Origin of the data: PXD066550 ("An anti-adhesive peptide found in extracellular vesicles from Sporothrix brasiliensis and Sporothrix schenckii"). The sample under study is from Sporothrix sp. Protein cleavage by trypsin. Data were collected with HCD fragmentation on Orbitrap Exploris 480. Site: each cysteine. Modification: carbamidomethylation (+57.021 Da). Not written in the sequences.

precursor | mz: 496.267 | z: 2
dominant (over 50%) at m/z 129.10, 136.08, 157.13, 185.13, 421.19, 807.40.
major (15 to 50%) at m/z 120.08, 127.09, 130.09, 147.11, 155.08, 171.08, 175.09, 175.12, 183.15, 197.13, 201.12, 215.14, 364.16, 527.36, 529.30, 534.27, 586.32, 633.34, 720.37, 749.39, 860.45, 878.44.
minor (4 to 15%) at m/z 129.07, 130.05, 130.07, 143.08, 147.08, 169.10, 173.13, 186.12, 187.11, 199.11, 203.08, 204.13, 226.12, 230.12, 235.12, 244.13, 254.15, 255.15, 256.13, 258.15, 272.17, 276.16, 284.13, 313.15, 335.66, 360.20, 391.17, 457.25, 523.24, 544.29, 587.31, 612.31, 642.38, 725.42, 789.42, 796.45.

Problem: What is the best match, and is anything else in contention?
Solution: LASSVLGCGK
Assignment confidence: 0.99

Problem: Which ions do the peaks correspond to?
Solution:
129.10  y1-H2O+
157.13  a2+
807.40  y8+
185.13  b2+
421.19  y4+
534.27  y5+
147.11  y1+
878.44  y9+
130.09  y1-NH3+
633.34  y6+
364.16  y3+
720.37  y7+
187.11  y2-NH3+
186.12  y2-H2O+
204.13  y2+
254.15  b3-H2O+

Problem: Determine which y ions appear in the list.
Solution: y1, y2, y3, y4, y5, y6, y7, y8 and y9.

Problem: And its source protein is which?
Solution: Ribosomal protein L19 (RPL19B, A0ABP0BMC4, Sporothrix eucalyptigena), residues 55 to 64 (other genes whose proteins hold it: 1).

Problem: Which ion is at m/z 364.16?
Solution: The m/z 364.16 peak is y3+, meaning the last 3 residues (CGK), charge 1+.